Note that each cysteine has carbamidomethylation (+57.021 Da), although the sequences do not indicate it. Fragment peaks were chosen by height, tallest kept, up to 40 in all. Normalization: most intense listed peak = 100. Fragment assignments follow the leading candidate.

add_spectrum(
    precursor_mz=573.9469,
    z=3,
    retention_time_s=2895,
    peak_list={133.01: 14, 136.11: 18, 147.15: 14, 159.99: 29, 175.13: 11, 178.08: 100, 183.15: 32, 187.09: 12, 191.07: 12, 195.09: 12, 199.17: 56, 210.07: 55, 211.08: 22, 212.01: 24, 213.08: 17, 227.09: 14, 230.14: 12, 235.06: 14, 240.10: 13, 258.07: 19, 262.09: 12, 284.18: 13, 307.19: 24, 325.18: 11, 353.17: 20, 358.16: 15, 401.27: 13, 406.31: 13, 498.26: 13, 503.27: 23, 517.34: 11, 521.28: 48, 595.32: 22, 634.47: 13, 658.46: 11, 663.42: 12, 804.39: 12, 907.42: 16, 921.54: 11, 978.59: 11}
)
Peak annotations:
307.19,y2
595.32,b6
907.42,y7
147.15,y1
406.31,y3
195.09,b2
663.42,y5
978.59,y8
517.34,y4-H2O
Ranking:
1) PPLTADFAEDKEVCK	90%
PTMs: only the fixed ones
Molecular formula: C75H118N18O26S
Theoretical neutral mass: 1718.8185 Da
Intensity explained: 16%
Bond coverage: 8 of 14
Neutral mass: 1718.819 Da
Specificity: one end was not made by the enzyme

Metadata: Protein cleavage by trypsin. Fragmentation | HCD. Expect fragment mass errors of up to 0.5 m/z.